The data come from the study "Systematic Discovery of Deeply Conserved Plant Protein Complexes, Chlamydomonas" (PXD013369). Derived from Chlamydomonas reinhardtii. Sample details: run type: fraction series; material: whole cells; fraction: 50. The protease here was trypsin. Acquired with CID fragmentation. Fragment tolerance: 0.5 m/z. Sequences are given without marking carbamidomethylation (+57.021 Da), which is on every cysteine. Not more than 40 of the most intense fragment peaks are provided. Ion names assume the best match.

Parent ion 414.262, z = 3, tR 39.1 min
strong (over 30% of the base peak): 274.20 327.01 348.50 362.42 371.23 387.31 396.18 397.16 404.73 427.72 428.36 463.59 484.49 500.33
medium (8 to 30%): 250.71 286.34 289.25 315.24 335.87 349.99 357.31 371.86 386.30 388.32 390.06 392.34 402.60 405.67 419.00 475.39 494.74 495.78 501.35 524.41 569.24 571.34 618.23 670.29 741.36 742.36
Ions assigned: y2 +VR (274.20) | y3 +L (387.31) | y4 +L (500.33) | y4^2 (250.71) | y5 +A (571.34) | y5^2 (286.34) | b5 (569.24) | b6 +T (670.29) | b6^2 (335.87) | b7 +A (741.36) | b7^2 (371.23) | b8^2 +L (427.72) | b9^2 +L (484.49) | b9-H2O^2 (475.39) | y3 isotope (388.32) | y4 isotope (501.35) | b7 isotope (742.36)
Possible sequences:
1. LRVEATALLVR | 99%
Modified residues: none
Theoretical neutral mass: 1239.7663 Da
Residues the ladder does not order: L1-A5, V10-R11